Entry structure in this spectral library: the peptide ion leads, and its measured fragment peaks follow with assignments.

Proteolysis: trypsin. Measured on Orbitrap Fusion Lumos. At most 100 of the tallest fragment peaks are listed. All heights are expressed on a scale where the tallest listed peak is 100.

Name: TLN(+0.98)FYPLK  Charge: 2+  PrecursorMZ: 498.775
    mass=101.071;height=8
    mass=102.055;height=2
    mass=110.072;height=4
    mass=120.081;height=16 [Imm-F]
    mass=129.103;height=13 [y1-H2O]
    mass=130.066;height=2
    mass=130.086;height=6 [y1-NH3]
    mass=136.076;height=14 [Imm-Y]
    mass=141.103;height=2
    mass=142.123;height=3
    mass=143.118;height=7
    mass=147.113;height=14 [y1]
    mass=155.082;height=1
    mass=155.118;height=1
    mass=157.096;height=1
    mass=158.093;height=1
    mass=159.092;height=3
    mass=169.134;height=3
    mass=171.113;height=2
    mass=173.129;height=1
    mass=175.119;height=6
    mass=183.113;height=3
    mass=183.150;height=9 [PL-CO internal]
    mass=185.129;height=1
    mass=185.165;height=3
    mass=187.145;height=100 [a2]
    mass=197.129;height=2 [b2-H2O]
    mass=199.181;height=1
    mass=200.140;height=1
    mass=201.124;height=6 [LN(+0.98)-CO internal]
    mass=204.135;height=2
    mass=207.114;height=1
    mass=211.145;height=8 [PL internal]
    mass=213.086;height=1
    mass=213.160;height=1
    mass=215.103;height=1
    mass=215.140;height=13 [b2]
    mass=228.172;height=1
    mass=229.119;height=5 [LN(+0.98) internal]
    mass=229.154;height=2
    mass=233.131;height=1 [YP-CO internal]
    mass=235.108;height=7 [N(+0.98)F-CO internal]
    mass=241.191;height=1
    mass=242.187;height=1 [y2-H2O]
    mass=243.133;height=1
    mass=244.167;height=1
    mass=246.125;height=3
    mass=255.145;height=2
    mass=260.198;height=6 [y2]
    mass=261.124;height=2 [YP internal]
    mass=263.104;height=7 [N(+0.98)F internal]
    mass=274.122;height=1
    mass=278.153;height=1
    mass=280.838;height=1
    mass=283.143;height=2 [FY-CO internal]
    mass=288.204;height=1
    mass=294.148;height=1
    mass=294.182;height=1
    mass=311.139;height=2 [FY internal]
    mass=330.168;height=4 [b3]
    mass=339.241;height=3 [y3-H2O]
    mass=357.251;height=59 [y3]
    mass=371.242;height=1
    mass=374.209;height=1 [YPL internal]
    mass=374.853;height=1
    mass=375.188;height=4
    mass=420.753;height=1
    mass=426.166;height=5 [N(+0.98)FY internal]
    mass=436.186;height=1
    mass=495.217;height=1
    mass=502.302;height=1 [y4-H2O]
    mass=520.314;height=11 [y4]
    mass=523.219;height=4 [N(+0.98)FYP internal]
    mass=598.398;height=2
    mass=643.409;height=1
    mass=654.331;height=1
    mass=667.382;height=9 [y5]
    mass=697.468;height=1
    mass=722.390;height=2
    mass=732.356;height=1
    mass=764.393;height=1
    mass=767.408;height=2
    mass=782.408;height=39 [y6]
    mass=895.490;height=4 [y7]
    mass=896.518;height=1
Posterior probability: 99%

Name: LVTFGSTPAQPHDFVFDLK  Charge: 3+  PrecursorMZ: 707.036
    mass=159.092;height=15
    mass=169.097;height=11
    mass=171.113;height=14
    mass=173.092;height=10
    mass=175.120;height=9
    mass=177.102;height=7
    mass=182.081;height=16
    mass=185.165;height=77 [a2]
    mass=186.124;height=7
    mass=197.129;height=6
    mass=201.088;height=7
    mass=201.123;height=11
    mass=207.113;height=8
    mass=213.160;height=49 [b2]
    mass=219.149;height=82
    mass=221.129;height=62
    mass=226.120;height=7
    mass=228.098;height=7
    mass=233.165;height=12
    mass=235.110;height=7
    mass=242.150;height=21
    mass=244.130;height=8
    mass=245.130;height=6
    mass=247.144;height=83
    mass=249.124;height=19
    mass=249.154;height=9
    mass=253.118;height=15
    mass=260.197;height=35 [y2]
    mass=261.157;height=30
    mass=296.199;height=10 [b3-H2O]
    mass=297.156;height=31 [PAQ internal]
    mass=299.172;height=9
    mass=306.146;height=9 [TFG internal]
    mass=314.207;height=12 [b3]
    mass=350.146;height=7 [PHD internal]
    mass=360.230;height=8
    mass=361.232;height=9
    mass=374.241;height=12
    mass=375.170;height=7
    mass=493.256;height=9
    mass=517.285;height=18
    mass=522.287;height=13 [y4]
    mass=531.272;height=6
    mass=537.303;height=8
    mass=538.309;height=12
    mass=549.274;height=6
    mass=559.289;height=10 [y9++]
    mass=577.769;height=7
    mass=596.288;height=11
    mass=614.308;height=8 [y10-H2O++]
    mass=614.809;height=9 [y10-NH3++]
    mass=621.359;height=6 [y5]
    mass=646.300;height=8
    mass=651.341;height=8
    mass=652.347;height=12
    mass=661.307;height=10
    mass=739.360;height=6
    mass=752.406;height=13
    mass=753.402;height=24
    mass=757.885;height=8 [y13++]
    mass=768.429;height=12 [y6]
    mass=773.388;height=7
    mass=785.417;height=8 [b8-H2O]
    mass=829.910;height=15 [y15++]
    mass=858.381;height=25
    mass=866.483;height=11
    mass=883.461;height=13 [y7]
    mass=886.466;height=14
    mass=892.433;height=8
    mass=903.455;height=6 [y16++]
    mass=905.476;height=7
    mass=906.486;height=7
    mass=910.471;height=8
    mass=922.497;height=18
    mass=923.502;height=65
    mass=924.506;height=70
    mass=957.507;height=22
    mass=962.492;height=29
    mass=971.467;height=12
    mass=1020.524;height=12 [y8]
    mass=1033.554;height=22
    mass=1034.545;height=34
    mass=1035.540;height=37
    mass=1051.561;height=18
    mass=1052.566;height=34
    mass=1061.561;height=36
    mass=1099.554;height=8 [y9-H2O]
    mass=1117.571;height=100 [y9]
    mass=1130.606;height=7
    mass=1132.634;height=12
    mass=1153.613;height=9
    mass=1154.533;height=23
    mass=1160.638;height=17
    mass=1164.643;height=16
    mass=1165.647;height=39
    mass=1210.647;height=16
    mass=1228.598;height=11 [y10-NH3]
    mass=1316.660;height=8 [y11]
    mass=1399.631;height=10
    mass=1413.717;height=45 [y12]
Posterior probability: 99%

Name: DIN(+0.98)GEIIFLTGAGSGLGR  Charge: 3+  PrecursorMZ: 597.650
    mass=147.113;height=11
    mass=157.134;height=5
    mass=159.076;height=6 [TG internal]
    mass=159.091;height=6
    mass=169.133;height=4
    mass=171.114;height=5 [GL internal]
    mass=173.129;height=6
    mass=175.119;height=9 [y1]
    mass=178.305;height=13
    mass=183.114;height=6
    mass=185.166;height=5
    mass=187.072;height=3 [GE internal]
    mass=187.145;height=4 [LT-CO internal]
    mass=197.129;height=5 [LT-H2O internal]
    mass=199.181;height=9 [II-CO internal]
    mass=201.124;height=100 [a2]
    mass=215.140;height=7 [LT internal]
    mass=216.099;height=4 [AGS internal]
    mass=218.151;height=5
    mass=223.156;height=8
    mass=227.176;height=6 [II internal]
    mass=229.119;height=21 [b2]
    mass=230.116;height=4 [TGA internal]
    mass=232.141;height=5 [y2]
    mass=233.166;height=10 [IF-CO internal]
    mass=235.108;height=7
    mass=243.136;height=4 [EI internal]
    mass=245.078;height=4
    mass=247.108;height=10
    mass=248.162;height=7
    mass=251.150;height=7
    mass=258.147;height=3 [SGL internal]
    mass=261.161;height=7 [IF internal]
    mass=265.121;height=3
    mass=275.104;height=4
    mass=300.161;height=5
    mass=302.100;height=24 [N(+0.98)GE internal]
    mass=344.145;height=4 [b3]
    mass=345.225;height=4 [y3]
    mass=376.189;height=4
    mass=378.137;height=3
    mass=387.194;height=3
    mass=388.206;height=3 [y9++]
    mass=395.233;height=4
    mass=402.250;height=13 [y4]
    mass=415.185;height=23 [IN(+0.98)GE internal]
    mass=435.740;height=3 [y10-H2O++]
    mass=489.280;height=15 [y5]
    mass=492.260;height=3
    mass=500.287;height=5
    mass=528.273;height=12
    mass=530.212;height=16 [b5]
    mass=542.306;height=3
    mass=546.303;height=51 [y6]
    mass=562.254;height=4
    mass=579.306;height=3
    mass=580.287;height=4
    mass=605.343;height=3
    mass=615.312;height=3
    mass=616.271;height=3
    mass=617.341;height=20 [y7]
    mass=625.288;height=4 [b6-H2O]
    mass=636.355;height=4
    mass=643.301;height=14 [b6]
    mass=657.331;height=14 [y8-NH3]
    mass=665.320;height=12
    mass=674.364;height=70 [y8]
    mass=682.376;height=3
    mass=712.348;height=4
    mass=713.878;height=4
    mass=716.451;height=5
    mass=727.361;height=3
    mass=729.368;height=11
    mass=735.393;height=4
    mass=749.378;height=4
    mass=756.382;height=10 [b7]
    mass=757.400;height=7 [y9-H2O]
    mass=758.390;height=5 [y9-NH3]
    mass=775.412;height=62 [y9]
    mass=778.400;height=6
    mass=790.367;height=5
    mass=804.404;height=3
    mass=805.406;height=3
    mass=814.417;height=3
    mass=842.456;height=5
    mass=849.437;height=7
    mass=870.478;height=6 [y10-H2O]
    mass=888.496;height=22 [y10]
    mass=889.488;height=7
    mass=903.450;height=8 [b8]
    mass=919.430;height=4
    mass=944.565;height=15
    mass=948.500;height=5
    mass=1017.552;height=14 [y11-H2O]
    mass=1035.567;height=24 [y11]
    mass=1054.000;height=4
    mass=1057.646;height=4
    mass=1130.639;height=4 [y12-H2O]
    mass=1148.649;height=6 [y12]
    mass=1149.638;height=5
Posterior probability: 98%

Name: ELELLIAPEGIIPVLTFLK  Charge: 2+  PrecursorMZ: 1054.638
    mass=159.092;height=21
    mass=175.119;height=42
    mass=185.165;height=12
    mass=197.129;height=36 [PV internal]
    mass=197.489;height=13
    mass=201.124;height=13
    mass=215.139;height=30 [a2]
    mass=225.125;height=21 [b2-H2O]
    mass=227.176;height=23 [LL internal]
    mass=228.133;height=19
    mass=229.117;height=14
    mass=243.134;height=76 [b2]
    mass=251.315;height=13
    mass=268.165;height=14
    mass=270.110;height=15
    mass=296.347;height=15
    mass=310.214;height=23 [IPV internal]
    mass=314.175;height=18
    mass=354.168;height=38 [b3-H2O]
    mass=356.219;height=52 [LEL internal]
    mass=372.176;height=49 [b3]
    mass=397.210;height=30 [PEGI internal]
    mass=407.266;height=20 [y3]
    mass=439.257;height=23
    mass=440.243;height=26
    mass=467.252;height=28 [b4-H2O]
    mass=469.308;height=22
    mass=485.264;height=56 [b4]
    mass=510.295;height=34 [PEGII internal]
    mass=515.888;height=17
    mass=553.332;height=20
    mass=570.347;height=18 [a5]
    mass=579.201;height=18
    mass=580.338;height=26 [b5-H2O]
    mass=598.346;height=41 [b5]
    mass=624.353;height=17
    mass=671.415;height=18 [PVLTFL internal]
    mass=817.523;height=100 [y7]
    mass=930.602;height=19 [y8]
    mass=1242.156;height=17
    mass=1326.812;height=71 [y12]
    mass=1353.712;height=17
    mass=1397.832;height=28 [y13]
    mass=1398.830;height=51
    mass=1530.743;height=20
Posterior probability: 99%